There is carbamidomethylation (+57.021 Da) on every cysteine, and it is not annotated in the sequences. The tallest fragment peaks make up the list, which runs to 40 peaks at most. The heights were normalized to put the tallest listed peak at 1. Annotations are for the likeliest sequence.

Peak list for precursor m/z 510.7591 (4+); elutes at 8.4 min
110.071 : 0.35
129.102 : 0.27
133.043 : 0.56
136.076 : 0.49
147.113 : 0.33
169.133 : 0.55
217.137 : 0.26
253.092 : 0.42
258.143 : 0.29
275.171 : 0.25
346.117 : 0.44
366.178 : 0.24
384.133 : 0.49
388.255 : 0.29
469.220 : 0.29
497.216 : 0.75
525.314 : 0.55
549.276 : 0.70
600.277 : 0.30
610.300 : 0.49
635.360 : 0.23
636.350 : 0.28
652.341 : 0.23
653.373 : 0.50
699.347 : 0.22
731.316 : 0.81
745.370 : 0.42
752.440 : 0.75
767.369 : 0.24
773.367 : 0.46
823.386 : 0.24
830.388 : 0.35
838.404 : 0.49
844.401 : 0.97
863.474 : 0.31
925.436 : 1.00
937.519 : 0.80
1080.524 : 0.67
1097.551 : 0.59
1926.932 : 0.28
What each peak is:
  147.113 y1
  275.171 y2
  388.255 y3
  525.314 y4
  653.373 y5
  752.440 y6
  937.519 y8
  1097.551 y9
  549.276 y9^2
  1926.932 y16
  497.216 b4
  610.300 b5
  773.367 b6
  844.401 b7
  129.102 y1-H2O
  258.143 y2-NH3
  636.350 y5-NH3
  863.474 y7-NH3
  1080.524 y9-NH3
  217.137 a2
  469.220 a4
  745.370 a6
  253.092 int(DH)
  346.117 int(CGQ)
  366.178 int(DHI)
  384.133 int(MDH)
  110.071 imm H
  133.043 imm C(cam)
  136.076 imm Y
Candidate: LMDHIYAVCGQVQHLQK
Estimated probability: 99%
Molecular formula: C89H142N26O25S2 | Calculated mass: 2039.0081 Da | Explained intensity: 74% | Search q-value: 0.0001 | Precursor neutral mass: 2039.007 Da

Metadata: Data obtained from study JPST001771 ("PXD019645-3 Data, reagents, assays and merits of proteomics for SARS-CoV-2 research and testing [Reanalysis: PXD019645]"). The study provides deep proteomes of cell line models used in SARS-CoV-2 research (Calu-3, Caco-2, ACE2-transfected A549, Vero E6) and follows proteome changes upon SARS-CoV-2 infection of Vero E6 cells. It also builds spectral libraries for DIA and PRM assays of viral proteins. Conditions of this sample: material: cells. Protease: trypsin. The experiment used Orbitrap Fusion Lumos as its mass spectrometer.